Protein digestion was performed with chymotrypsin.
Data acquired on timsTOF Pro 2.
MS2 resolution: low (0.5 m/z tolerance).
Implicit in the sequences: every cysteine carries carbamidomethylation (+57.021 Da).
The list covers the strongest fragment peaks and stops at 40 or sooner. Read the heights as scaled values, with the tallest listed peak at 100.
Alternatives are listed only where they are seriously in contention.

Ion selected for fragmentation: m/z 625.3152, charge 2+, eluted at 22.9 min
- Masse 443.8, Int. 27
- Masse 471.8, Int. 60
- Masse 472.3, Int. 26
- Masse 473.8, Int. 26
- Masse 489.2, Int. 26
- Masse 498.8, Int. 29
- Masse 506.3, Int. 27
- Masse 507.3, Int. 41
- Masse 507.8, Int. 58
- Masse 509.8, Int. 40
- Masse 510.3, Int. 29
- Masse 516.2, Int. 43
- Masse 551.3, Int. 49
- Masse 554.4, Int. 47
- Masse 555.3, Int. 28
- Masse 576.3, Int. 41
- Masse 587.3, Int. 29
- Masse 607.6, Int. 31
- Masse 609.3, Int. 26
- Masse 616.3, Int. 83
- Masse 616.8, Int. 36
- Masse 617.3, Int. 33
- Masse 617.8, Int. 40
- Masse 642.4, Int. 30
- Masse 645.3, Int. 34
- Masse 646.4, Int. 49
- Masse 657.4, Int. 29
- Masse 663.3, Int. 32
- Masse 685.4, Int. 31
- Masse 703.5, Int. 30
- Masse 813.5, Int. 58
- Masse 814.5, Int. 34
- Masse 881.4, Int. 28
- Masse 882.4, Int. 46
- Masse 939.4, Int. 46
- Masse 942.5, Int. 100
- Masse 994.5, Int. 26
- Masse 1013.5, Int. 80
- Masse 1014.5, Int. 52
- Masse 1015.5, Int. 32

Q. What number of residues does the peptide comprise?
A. Residue count: 12.

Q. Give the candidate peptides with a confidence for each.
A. LAAIKGMQEASM
Estimated confidence: very strong

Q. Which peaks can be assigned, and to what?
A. 942.5 (b9), 616.3 (precursor-H2O(2+)), 1013.5 (b10), 813.5 (b8), 1014.5 (b10 isotope), 554.4 (b6), 814.5 (b8 isotope), 685.4 (b7), 657.4 (a7), 881.4 (y8), 994.5 (y9)

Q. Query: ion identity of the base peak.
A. The ion b9 accounts for m/z 942.5: the first 9 residues (LAAIKGMQE), charge 1+.

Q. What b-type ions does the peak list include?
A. b6, b7, b8, b9 and b10.

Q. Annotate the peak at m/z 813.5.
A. The peak at m/z 813.5 is assigned to b8, which represents the first 8 residues (LAAIKGMQ), charge 1+.